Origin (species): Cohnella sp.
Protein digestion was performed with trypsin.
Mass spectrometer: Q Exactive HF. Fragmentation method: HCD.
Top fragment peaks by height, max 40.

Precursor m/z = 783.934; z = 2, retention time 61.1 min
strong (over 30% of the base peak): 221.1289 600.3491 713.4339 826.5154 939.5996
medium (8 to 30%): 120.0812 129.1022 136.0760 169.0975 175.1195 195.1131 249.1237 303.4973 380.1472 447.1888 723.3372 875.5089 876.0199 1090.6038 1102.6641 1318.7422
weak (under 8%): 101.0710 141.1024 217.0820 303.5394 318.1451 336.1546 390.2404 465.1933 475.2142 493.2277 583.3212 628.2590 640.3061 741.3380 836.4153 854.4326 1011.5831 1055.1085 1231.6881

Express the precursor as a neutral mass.
Using (m/z − 1.00728) × 2, the mass is 1565.853 Da.

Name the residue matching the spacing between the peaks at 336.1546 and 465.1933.
The distance between the peaks is 129.0387, which fits the residue mass of glutamate (E), 129.0426.

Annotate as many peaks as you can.
175.1195 → y1 +R
600.3491 → y5
713.4339 → y6 +I
826.5154 → y7 +L
939.5996 → y8 +L
1102.6641 → y9 +Y
1231.6881 → y10 +E
1318.7422 → y11 +S
249.1237 → b2 +TF
336.1546 → b3 +S
465.1933 → b4 +E
628.2590 → b5 +Y
741.3380 → b6 +L
854.4326 → b7 +L
583.3212 → y5-NH3
318.1451 → b3-H2O
447.1888 → b4-H2O
723.3372 → b6-H2O
836.4153 → b7-H2O
221.1289 → a2
217.0820 → int(SE)
380.1472 → int(SEY)
390.2404 → int(YLL)
493.2277 → int(SEYL)
120.0812 → F immonium
136.0760 → Y immonium

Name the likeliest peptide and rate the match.
TFSEYLLIPNLTR
Confidence: 0.99

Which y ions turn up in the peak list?
y1, y5, y6, y7, y8, y9, y10 and y11.